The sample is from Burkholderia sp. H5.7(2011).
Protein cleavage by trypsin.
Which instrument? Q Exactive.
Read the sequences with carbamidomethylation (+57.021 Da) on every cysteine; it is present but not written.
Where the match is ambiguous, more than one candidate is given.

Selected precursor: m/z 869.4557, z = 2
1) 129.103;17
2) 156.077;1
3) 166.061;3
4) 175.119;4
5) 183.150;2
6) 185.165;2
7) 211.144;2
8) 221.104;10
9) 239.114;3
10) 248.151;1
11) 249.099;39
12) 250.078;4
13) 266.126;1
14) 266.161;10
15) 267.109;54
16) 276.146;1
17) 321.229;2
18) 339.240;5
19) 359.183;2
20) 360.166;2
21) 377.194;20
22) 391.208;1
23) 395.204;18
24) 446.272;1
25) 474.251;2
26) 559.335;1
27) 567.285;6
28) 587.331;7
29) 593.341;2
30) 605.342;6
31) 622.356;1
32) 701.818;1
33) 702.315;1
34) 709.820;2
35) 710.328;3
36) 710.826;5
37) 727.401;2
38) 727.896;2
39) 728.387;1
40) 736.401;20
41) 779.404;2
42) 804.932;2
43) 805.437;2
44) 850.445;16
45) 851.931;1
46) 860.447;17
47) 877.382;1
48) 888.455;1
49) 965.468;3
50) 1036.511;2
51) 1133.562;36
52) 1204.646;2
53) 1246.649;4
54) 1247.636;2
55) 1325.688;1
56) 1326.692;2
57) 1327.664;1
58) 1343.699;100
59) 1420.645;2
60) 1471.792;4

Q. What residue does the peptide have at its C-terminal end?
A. Arginine, R.

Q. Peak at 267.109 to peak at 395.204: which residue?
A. A difference of 128.095 is observed; it matches lysine (K), residue mass 128.095.

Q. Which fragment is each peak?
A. 175.119 y1, 446.272 y4, 593.341 y5, 779.404 y7, 850.445 y8, 965.468 y9, 1036.511 y10, 1133.562 y11, 567.285 y11 2+, 1246.649 y12, 1343.699 y13, 1471.792 y14, 736.401 y14 2+, 804.932 y15 2+, 267.109 b2, 395.204 b3, 605.342 b5, 888.455 b8, 1325.688 y13-H2O, 727.401 y14-H2O 2+, 249.099 b2-H2O, 377.194 b3-H2O, 474.251 b4-H2O, 587.331 b5-H2O, 239.114 a2, 860.447 precursor-H2O 2+, 183.150 internal-PL-CO, 211.144 internal-PL, 266.161 internal-HK, 339.240 internal-KPL, 727.896 y14-H2O 2+ isotope, 805.437 y15 2+ isotope, 1326.692 y13-H2O isotope

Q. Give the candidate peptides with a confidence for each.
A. EHKPLPADAGEFSLAR - 99%